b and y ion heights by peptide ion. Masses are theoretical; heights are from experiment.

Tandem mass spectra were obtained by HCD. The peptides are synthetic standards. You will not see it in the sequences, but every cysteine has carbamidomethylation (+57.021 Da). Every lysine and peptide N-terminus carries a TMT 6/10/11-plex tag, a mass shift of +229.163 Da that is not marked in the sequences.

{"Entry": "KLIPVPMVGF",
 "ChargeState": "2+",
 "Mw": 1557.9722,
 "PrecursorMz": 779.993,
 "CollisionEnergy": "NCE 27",
 "MZ": [1237.811,1009.717,813.596,746.391,700.512,697.454,668.943,619.409,587.428,553.889,550.269,505.362,453.217,322.176,223.108,166.086],
 "height": [0.060,0.540,0.360,0.130,0.050,0.380,1.000,0.830,0.030,0.070,0.540,0.640,0.010,0.080,0.040,0.030],
 "assignment": ["b7","b5","b3","y7","b2","b9++","b8++","b7++","b1","b6++","y5","b5++","y4","y3","y2","y1"]}

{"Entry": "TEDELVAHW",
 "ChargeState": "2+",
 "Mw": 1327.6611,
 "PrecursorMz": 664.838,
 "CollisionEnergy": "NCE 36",
 "MZ": [987.520,916.482,817.414,704.330,575.287,562.793,460.260,413.193,342.156,331.218,205.097],
 "height": [0.450,0.610,1.000,0.720,0.270,0.010,0.040,0.050,0.260,0.030,0.020],
 "assignment": ["b7","b6","b5","b4","b3","b8++","b2","y3","y2","b1","y1"]}

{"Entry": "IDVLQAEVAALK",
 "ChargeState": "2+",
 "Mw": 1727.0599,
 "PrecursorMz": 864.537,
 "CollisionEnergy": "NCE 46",
 "MZ": [1168.677,1097.640,998.572,930.582,869.529,859.545,798.492,730.502,670.434,631.434,560.397,557.350,489.360,458.281,376.276,343.254],
 "height": [0.010,0.020,0.080,0.020,0.070,0.010,0.140,0.030,0.190,0.070,0.090,0.310,0.100,1.000,0.220,0.140],
 "assignment": ["b9","b8","b7","y7","b6","y6","b5","y5","b4","y4","y3","b3","y2","b2","y1","b1"]}

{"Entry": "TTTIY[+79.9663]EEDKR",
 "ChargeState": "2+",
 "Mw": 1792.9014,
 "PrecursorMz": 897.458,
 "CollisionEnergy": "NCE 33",
 "MZ": [1619.797,1463.698,1362.650,1262.539,1148.519,1147.512,1018.470,810.402,776.446,647.404,646.397,533.313,532.377,432.266,331.218,175.119],
 "height": [0.050,0.040,0.050,0.310,0.080,0.050,0.030,0.070,0.050,0.100,0.070,0.080,1.000,0.090,0.150,0.210],
 "assignment": ["b9","y9","y8","b8","y6","b7","b6","b9++","y4","y3","b4","b3","y2","b2","b1","y1"]}

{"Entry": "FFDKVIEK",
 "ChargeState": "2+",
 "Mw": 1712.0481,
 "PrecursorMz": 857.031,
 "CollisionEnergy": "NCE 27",
 "MZ": [1337.787,1336.824,1208.744,1189.756,1095.660,1074.729,996.592,717.471,669.397,668.916,639.334,618.402,604.876,595.381,537.868,524.307,505.318,377.239,376.276],
 "height": [0.170,0.060,0.080,0.040,0.070,0.310,0.080,0.070,0.150,0.110,0.480,0.170,0.030,0.050,1.000,0.050,0.190,0.130,0.420],
 "assignment": ["b7","y7","b6","y6","b5","y5","b4","y4","b7++","y7++","b3","y3","b6++","y6++","y5++","b2","y2","b1","y1"]}

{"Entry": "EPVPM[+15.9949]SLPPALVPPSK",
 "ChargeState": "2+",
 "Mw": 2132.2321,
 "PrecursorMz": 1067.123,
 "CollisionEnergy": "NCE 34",
 "MZ": [1476.833,1377.765,1134.708,1037.656,999.538,886.454,799.422,789.960,756.482,657.413,567.858,560.361,555.334,463.308,456.266,376.276,359.213],
 "height": [0.020,0.010,0.130,0.020,0.120,0.040,0.010,0.010,0.050,1.000,0.070,0.060,0.220,0.020,0.040,0.030,0.150],
 "assignment": ["b12","b11","y9","y8","b7","b6","b5","y13++","y5","y4","y9++","y3","b3","y2","b2","y1","b1"]}

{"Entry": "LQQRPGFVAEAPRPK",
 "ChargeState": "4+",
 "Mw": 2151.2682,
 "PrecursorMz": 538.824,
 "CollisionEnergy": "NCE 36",
 "MZ": [997.599,713.904,699.409,678.385,650.882,622.372,613.864,604.014,593.007,578.345,561.328,560.656,548.837,528.811,518.642,499.303,473.328,471.313,466.608,463.785,455.277,399.263,378.240,376.276,363.745,343.254,237.168],
 "height": [0.010,0.140,0.400,0.520,0.100,0.070,0.120,0.060,0.020,0.080,0.090,0.170,0.150,0.070,0.010,0.140,0.430,0.160,0.090,0.030,0.020,1.000,0.370,0.080,0.060,0.120,0.070],
 "assignment": ["y7","b11++","y11++","b10++","y10++","y9++","b9++","y14+++","b14+++","b8++","y13+++","b13+++","y8++","b7++","y12+++","y7++","y2","b2","y11+++","y6++","b6++","y5++","b4++","y1","y4++","b1","y2++"]}

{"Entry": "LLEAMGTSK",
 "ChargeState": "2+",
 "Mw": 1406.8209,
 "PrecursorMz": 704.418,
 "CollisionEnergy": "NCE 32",
 "MZ": [1065.581,1032.560,952.497,945.528,844.480,823.455,787.459,752.417,656.418,621.377,585.381,564.355,463.308,456.338,376.276,343.254],
 "height": [0.810,0.100,0.690,0.150,0.160,0.800,0.430,0.570,0.620,0.760,0.850,0.190,0.270,0.620,0.270,1.000],
 "assignment": ["y8","b8","y7","b7","b6","y6","b5","y5","b4","y4","b3","y3","y2","b2","y1","b1"]}